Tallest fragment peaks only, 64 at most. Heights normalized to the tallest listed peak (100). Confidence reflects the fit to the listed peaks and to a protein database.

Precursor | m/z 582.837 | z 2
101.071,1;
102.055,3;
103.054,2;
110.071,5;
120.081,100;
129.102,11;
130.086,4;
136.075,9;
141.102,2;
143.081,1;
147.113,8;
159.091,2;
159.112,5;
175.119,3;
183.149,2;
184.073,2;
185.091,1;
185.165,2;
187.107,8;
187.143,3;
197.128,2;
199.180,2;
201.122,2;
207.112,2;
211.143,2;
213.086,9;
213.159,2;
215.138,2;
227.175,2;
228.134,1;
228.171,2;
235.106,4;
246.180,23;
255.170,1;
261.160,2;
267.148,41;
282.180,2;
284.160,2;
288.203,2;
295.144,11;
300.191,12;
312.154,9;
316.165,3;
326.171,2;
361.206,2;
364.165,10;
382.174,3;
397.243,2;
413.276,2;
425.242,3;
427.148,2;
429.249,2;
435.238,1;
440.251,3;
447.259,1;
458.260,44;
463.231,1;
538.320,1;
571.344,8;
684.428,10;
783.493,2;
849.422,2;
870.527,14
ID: FFSVLLPDVK [99%]
PTMs: none; Calculated mass: 1163.6590 Da; Intensity explained: 86%; Bond coverage: 8 of 9; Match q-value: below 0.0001; Observed mass: 1163.659 Da; Stretches of unproven order: none
Assigned peaks: 120.081 is imm. F, 129.102 is y1-H2O, 130.086 is y1-NH3, 147.113 is y1, 159.112 is internal SV-CO, 183.149 is internal LP-CO, 185.091 is internal PD-CO, 185.165 is internal VL-CO, 187.107 is internal SV, 199.180 is internal LL-CO, 207.112 is internal FS-CO, 211.143 is internal LP, 213.086 is internal PD, 213.159 is internal VL, 227.175 is internal LL, 228.171 is y2-H2O, 235.106 is internal FS, 246.180 is y2, 267.148 is a2, 282.180 is internal SVL-H2O, 295.144 is b2, 300.191 is internal SVL, 312.154 is internal PDV, 326.171 is internal LPD, 361.206 is y3, 364.165 is b3-H2O, 382.174 is b3, 413.276 is internal SVLL, 425.242 is internal LPDV, 440.251 is y4-H2O, 447.259 is internal FSVL, 458.260 is y4, 463.231 is b4-H2O, 571.344 is y5, 684.428 is y6, 783.493 is y7, 870.527 is y8

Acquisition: Organism(s): Drosophila melanogaster. The protease used was trypsin. Peptides were fragmented with HCD and the spectra were recorded on Q Exactive.